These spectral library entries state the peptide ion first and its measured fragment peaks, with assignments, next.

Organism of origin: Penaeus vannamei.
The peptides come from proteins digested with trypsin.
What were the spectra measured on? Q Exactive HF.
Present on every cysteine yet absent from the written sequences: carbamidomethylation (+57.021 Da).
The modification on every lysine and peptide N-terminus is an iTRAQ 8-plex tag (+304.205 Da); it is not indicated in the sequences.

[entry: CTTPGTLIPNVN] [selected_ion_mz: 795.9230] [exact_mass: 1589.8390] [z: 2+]
104.053  3%
110.071  15%
125.071  2%
133.061  8% [y1]
136.075  4%
139.086  5%
141.093  14%
143.099  7%
145.099  10%
145.110  3%
147.110  14%
149.116  5%
156.077  3%
157.097  3%
158.081  3%
159.091  6%
159.103  4%
160.087  3%
161.110  2%
163.111  6%
167.080  5%
175.119  5%
183.149  3%
184.108  8%
186.087  3%
186.123  7%
195.090  4%
201.123  2%
201.182  17%
203.066  2%
203.101  2%
203.183  15%
205.190  6%
211.144  2%
212.103  100%
214.118  10% [y2-H2O]
219.192  14%
219.571  2%
221.194  13%
223.200  5%
232.129  8% [y2]
238.118  5% [int TPG-H2O]
239.114  10%
253.078  5%
256.130  3% [int TPG]
266.150  9%
283.176  7%
288.202  4%
304.223  3%
305.208  13%
311.171  43% [int PNV]
323.219  9%
329.145  2% [y3-NH3]
338.183  3%
346.173  4% [y3]
369.214  3% [int PGTL]
374.227  6%
376.243  5%
390.298  2%
404.278  2%
409.170  5%
418.294  12%
420.233  10%
426.198  18% [y4-NH3]
437.245  3% [a1]
440.279  2%
443.224  44% [y4]
451.313  12%
452.727  3%
465.237  14% [b1]
491.270  6%
509.264  3%
548.279  2% [b2-H2O]
548.372  5%
566.283  9% [b2]
604.355  4%
605.285  3%
623.307  6%
631.316  3%
639.334  4% [a3]
649.320  11% [b3-H2O]
654.334  5%
667.332  30% [b3]
678.444  3%
711.363  2%
821.407  4% [b5]
839.411  3%
878.434  3%
894.462  3% [a6]
904.441  12% [b6-H2O]
922.454  18% [b6]
991.510  4%
1007.543  6% [y10-H2O]
1017.527  9% [b7-H2O]
1034.558  2%
1035.539  34% [b7]
1041.471  6%
1120.623  3% [a8]
1148.623  18% [b8]
1287.717  2%
Estimated confidence: very high

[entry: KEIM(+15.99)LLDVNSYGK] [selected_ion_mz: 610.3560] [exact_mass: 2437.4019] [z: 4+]
110.072  49%
131.071  7%
133.086  100%
136.076  50% [imm(Y)]
139.087  6%
141.093  11%
145.100  6%
147.110  11%
149.116  7%
153.107  4%
157.097  6%
158.081  8%
159.104  7%
160.088  11%
163.100  4%
163.111  6%
167.056  5%
171.077  12%
174.131  9%
175.120  18%
177.112  33%
183.149  7%
201.182  9%
202.082  4%
203.184  17%
205.190  12%
211.144  6%
214.118  8%
219.193  10%
221.084  6%
221.141  4%
221.194  19%
223.107  7%
223.201  12%
239.094  19%
253.079  11%
256.165  7%
284.160  19%
285.009  9%
285.131  5%
299.062  15%
305.207  12% [tag ion]
323.217  24%
338.687  7%
352.684  24%
355.070  87%
369.253  9% [b1(2+)]
373.080  4%
376.226  5%
384.189  9%
394.250  8%
404.277  7%
409.226  8%
415.038  6%
418.292  8%
418.995  5%
420.233  27%
421.236  33%
433.776  8% [b2(2+)]
437.856  6%
451.314  21% [y1]
478.748  4%
487.316  5%
490.319  13% [b3(2+)]
492.241  10%
505.323  6%
508.335  51% [y2]
532.336  4%
563.836  22% [b4(2+)]
567.302  21%
580.796  5%
588.378  4%
592.376  5%
603.988  4%
604.403  8%
620.382  15% [b5(2+)]
628.340  7%
629.317  45%
629.561  6%
630.311  9%
631.405  6%
671.400  8% [y3]
676.919  6% [b6(2+)]
677.430  5%
702.431  17%
703.424  5%
704.359  9%
730.347  6%
731.354  6%
734.435  35% [b7(2+)]
758.438  5% [y4]
783.964  5% [b8(2+)]
787.507  5%
788.380  10%
817.469  5%
840.995  4% [b9(2+)]
878.417  4%
916.246  5%
929.567  4%
1015.315  5%
Estimated confidence: very high

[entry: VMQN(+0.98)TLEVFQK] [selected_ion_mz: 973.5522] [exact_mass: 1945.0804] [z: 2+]
101.071  10% [imm(Q)]
110.071  90%
126.055  8%
127.087  9%
130.065  9%
136.076  49%
138.055  13%
139.086  25%
141.093  56%
143.101  31%
143.110  16%
145.099  56%
145.110  18%
147.110  47%
149.116  20%
155.081  11%
156.077  12%
157.097  21%
159.091  24%
159.104  30%
160.087  8%
161.110  14%
163.111  26%
169.096  9%
171.076  16%
175.119  50%
183.150  16%
185.092  13%
188.109  10%
191.092  8%
199.108  21%
201.116  11%
201.182  100%
203.183  74%
204.086  11%
205.190  33%
211.144  10%
212.103  8%
214.118  9%
216.097  13%
219.193  82%
221.194  58%
223.201  23%
227.102  11%
235.118  13%
253.078  32%
255.084  8%
263.113  23%
268.129  9%
304.221  9%
305.208  55%
323.217  38%
344.163  8%
362.230  13%
374.226  10%
376.239  23%
387.271  9%
404.277  78% [b1]
406.207  14%
418.291  35%
420.238  13%
434.250  9%
436.250  8%
451.315  86% [y1]
477.258  28%
535.322  16% [b2]
549.273  8%
550.382  10%
562.345  11% [y2-NH3]
579.369  8% [y2]
604.356  16%
652.382  9%
654.355  11%
662.371  18%
663.383  24% [b3]
681.380  10%
726.448  15% [y3]
744.936  8%
778.405  37% [b4]
787.421  8%
787.926  29%
878.489  8%
879.453  9% [b5]
901.493  11%
952.047  67%
953.034  15%
964.544  8% [prec-H2O(2+)]
965.036  18% [prec-NH3(2+)]
967.484  10%
1121.576  12% [b7]
1128.617  8%
1156.555  12%
1158.568  12%
1168.706  14% [y7]
1220.643  10% [b8]
1283.702  10% [y8]
1477.762  8% [b10-H2O]
1598.869  10%
1641.901  16%
1642.863  9%
Estimated confidence: very high